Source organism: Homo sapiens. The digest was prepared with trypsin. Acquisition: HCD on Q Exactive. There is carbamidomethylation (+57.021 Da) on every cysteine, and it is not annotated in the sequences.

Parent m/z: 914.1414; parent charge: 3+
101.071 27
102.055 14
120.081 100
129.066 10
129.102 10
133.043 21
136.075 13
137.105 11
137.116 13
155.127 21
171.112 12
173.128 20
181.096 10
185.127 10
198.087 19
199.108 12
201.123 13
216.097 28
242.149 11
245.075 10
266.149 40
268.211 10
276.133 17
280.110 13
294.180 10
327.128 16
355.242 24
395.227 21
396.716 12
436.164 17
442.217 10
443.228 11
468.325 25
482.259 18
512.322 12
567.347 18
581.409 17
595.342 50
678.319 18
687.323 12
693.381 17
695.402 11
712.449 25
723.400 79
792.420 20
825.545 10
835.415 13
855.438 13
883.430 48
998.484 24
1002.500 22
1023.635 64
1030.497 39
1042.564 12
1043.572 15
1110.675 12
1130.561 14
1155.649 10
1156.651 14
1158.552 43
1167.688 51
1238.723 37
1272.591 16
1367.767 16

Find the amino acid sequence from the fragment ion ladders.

A neutral mass of 2739.402 Da follows from the precursor at m/z 914.1414 with charge 3+.

Take water plus a proton (19.018) as the start and read the y series from the C-terminus:
y1 155.127: +136.109 = K(+8.01)
y2 268.211: +113.084 = L/I
y3 355.242: +87.031 = S
y4 468.325: +113.083 = L/I
y5 581.409: +113.084 = L/I
y6 712.449: +131.040 = M
y? 1023.635: +311.186 = a stretch of undetermined residues
y? 1110.675: +87.040 = S
y? 1167.688: +57.013 = G
y? 1238.723: +71.035 = A
y? 1367.767: +129.044 = E
Last y ion to whole peptide (MH+): 1372.64 = a stretch of undetermined residues

b series, reading in from the N-terminus, initial value a proton (1.007):
b? 395.227: +394.220 = a stretch of undetermined residues
b? 482.259: +87.032 = S
b? 595.342: +113.083 = L/I
b? 723.400: +128.058 = Q
b? 883.430: +160.030 = C(+57.02)
b? 1030.497: +147.067 = F
b? 1158.552: +128.055 = Q
b? 1272.591: +114.039 = N

b 1272.591 plus y 1367.767 differs from the neutral mass plus two protons by 101.06 = T

Sequence with mass gaps: {394.220}SLQCFQNTEAGS{311.186}MLLSLK[+8.0142]. L is written for L/I.

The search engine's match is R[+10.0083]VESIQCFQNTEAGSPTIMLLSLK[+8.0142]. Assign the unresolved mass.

394.220: R[+10.0083]VE, 394.220 by calculation
311.186: PTI, 311.185 by calculation
Total: 2739.405 Da calculated, 2739.402 Da from the precursor.

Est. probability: 99%
Annotated peaks: 101.071 Q immonium, 102.055 E immonium, 120.081 F immonium, 129.066 int AG, 133.043 C(cam) immonium, 137.116 y1-H2O, 155.127 y1, 171.112 int PT-CO, 173.128 int SI-CO, 181.096 int PT-H2O, 198.087 int NT-H2O, 199.108 int PT, 201.123 int SI, 216.097 int NT, 242.149 int IQ, 268.211 y2, 276.133 int FQ, 355.242 y3, 395.227 b3, 436.164 int QCF, 442.217 b7^2+, 443.228 int PTIM, 468.325 y4, 482.259 b4, 512.322 y9^2+, 567.347 a5, 581.409 y5, 595.342 b5, 678.319 b11-H2O^2+, 687.323 b11^2+, 695.402 a6, 712.449 y6, 723.400 b6, 855.438 a7, 883.430 b7, 1002.500 a8, 1023.635 y9, 1030.497 b8, 1110.675 y10, 1130.561 a9, 1158.552 b9, 1167.688 y11, 1238.723 y12, 1272.591 b10, 1367.767 y13